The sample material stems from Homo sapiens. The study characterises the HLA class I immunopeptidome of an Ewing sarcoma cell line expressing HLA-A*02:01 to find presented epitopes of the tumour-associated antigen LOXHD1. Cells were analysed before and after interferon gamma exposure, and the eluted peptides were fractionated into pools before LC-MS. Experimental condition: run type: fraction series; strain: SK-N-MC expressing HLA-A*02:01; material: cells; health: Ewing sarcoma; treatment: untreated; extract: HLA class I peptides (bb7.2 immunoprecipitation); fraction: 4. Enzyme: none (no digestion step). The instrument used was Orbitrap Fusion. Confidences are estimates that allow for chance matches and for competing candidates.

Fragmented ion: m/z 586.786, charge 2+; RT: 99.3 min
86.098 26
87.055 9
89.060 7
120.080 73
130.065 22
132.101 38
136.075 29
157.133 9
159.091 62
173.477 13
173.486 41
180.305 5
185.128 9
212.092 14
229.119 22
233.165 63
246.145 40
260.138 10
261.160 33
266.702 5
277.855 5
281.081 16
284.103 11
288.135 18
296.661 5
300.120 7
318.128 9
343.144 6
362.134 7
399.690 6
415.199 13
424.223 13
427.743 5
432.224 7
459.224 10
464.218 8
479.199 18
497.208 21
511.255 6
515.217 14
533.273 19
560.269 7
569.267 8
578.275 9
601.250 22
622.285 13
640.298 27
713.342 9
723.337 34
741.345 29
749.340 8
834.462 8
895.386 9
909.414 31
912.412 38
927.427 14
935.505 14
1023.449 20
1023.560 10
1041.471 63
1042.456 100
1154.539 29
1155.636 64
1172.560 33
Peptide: FLYSETWNI [0.99]
Modified residues: none | Theoretical neutral mass: 1171.5550 Da | Matched intensity: 61% | Source protein: Cytochrome b (MT-CYB, P00156) | Species: Homo sapiens | Residues whose order the peaks leave open: F1-L2
Interpreted peaks:
86.098 26 imm. L/I
87.055 9 imm. N
89.060 7 n/a
120.080 73 imm. F
130.065 22 n/a
132.101 38 y1
136.075 29 imm. Y
157.133 9 n/a
159.091 62 imm. W
173.477 13 n/a
173.486 41 n/a
180.305 5 n/a
185.128 9 n/a
212.092 14 n/a
229.119 22 y2-NH3
233.165 63 a2
246.145 40 y2
260.138 10 int(TW-CO)
261.160 33 b2
266.702 5 n/a
277.855 5 n/a
281.081 16 n/a
284.103 11 n/a
288.135 18 int(TW)
296.661 5 n/a
300.120 7 int(SET-H2O)
318.128 9 int(SET)
343.144 6 n/a
362.134 7 n/a
399.690 6 n/a
415.199 13 y3-NH3
424.223 13 b3
427.743 5 n/a
432.224 7 y3
459.224 10 n/a
464.218 8 n/a
479.199 18 n/a
497.208 21 n/a
511.255 6 b4
515.217 14 n/a
533.273 19 y4
560.269 7 n/a
569.267 8 n/a
578.275 9 precursor-NH3++
601.250 22 n/a
622.285 13 b5-H2O
640.298 27 b5
713.342 9 n/a
723.337 34 b6-H2O
741.345 29 b6
749.340 8 y6
834.462 8 n/a
895.386 9 y7-NH3
909.414 31 b7-H2O
912.412 38 y7
927.427 14 b7
935.505 14 n/a
1023.449 20 b8-H2O
1023.560 10 n/a
1041.471 63 b8
1042.456 100 n/a
1154.539 29 n/a
1155.636 64 n/a
1172.560 33 precursor